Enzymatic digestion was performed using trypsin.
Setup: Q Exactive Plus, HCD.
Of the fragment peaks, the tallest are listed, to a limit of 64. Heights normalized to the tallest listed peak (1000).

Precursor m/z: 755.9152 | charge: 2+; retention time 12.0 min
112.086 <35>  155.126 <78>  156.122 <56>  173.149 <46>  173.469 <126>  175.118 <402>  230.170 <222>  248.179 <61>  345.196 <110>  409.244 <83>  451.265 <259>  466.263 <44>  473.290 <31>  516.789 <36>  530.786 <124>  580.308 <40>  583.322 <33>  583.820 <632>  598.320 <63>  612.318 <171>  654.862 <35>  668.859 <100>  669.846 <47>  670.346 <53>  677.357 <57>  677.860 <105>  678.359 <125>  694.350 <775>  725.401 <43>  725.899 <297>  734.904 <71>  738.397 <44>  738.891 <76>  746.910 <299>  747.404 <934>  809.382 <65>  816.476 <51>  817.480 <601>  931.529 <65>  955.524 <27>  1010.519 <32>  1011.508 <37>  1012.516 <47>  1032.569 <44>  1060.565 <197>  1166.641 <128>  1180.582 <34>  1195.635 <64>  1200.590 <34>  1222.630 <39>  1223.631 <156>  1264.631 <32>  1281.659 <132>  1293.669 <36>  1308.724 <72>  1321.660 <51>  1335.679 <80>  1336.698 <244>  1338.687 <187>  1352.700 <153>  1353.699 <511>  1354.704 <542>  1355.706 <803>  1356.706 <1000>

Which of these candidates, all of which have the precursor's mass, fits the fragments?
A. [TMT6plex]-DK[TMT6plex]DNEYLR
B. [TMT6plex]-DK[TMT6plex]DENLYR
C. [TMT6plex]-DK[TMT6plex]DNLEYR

Option: A; peptide: [TMT6plex]-DK[TMT6plex]DNEYLR. Matched b and y ions: 16 for A, 12 for B and 12 for C.

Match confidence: very high, 99%
Fragment assignments:
112.086: Imm-R-NH3
175.118: y1
230.170: intact tag
345.196: b1
451.265: y3
466.263: b4²⁺
473.290: int K[TMT6plex]D
530.786: b5²⁺
580.308: y4
583.820: y7²⁺
612.318: b6²⁺
668.859: b7²⁺
694.350: y5
746.910: precursor-H2O²⁺
747.404: precursor-NH3²⁺
809.382: y6
817.480: b3
931.529: b4
1032.569: a5
1060.565: b5
1166.641: y7
1195.635: a6
1223.631: b6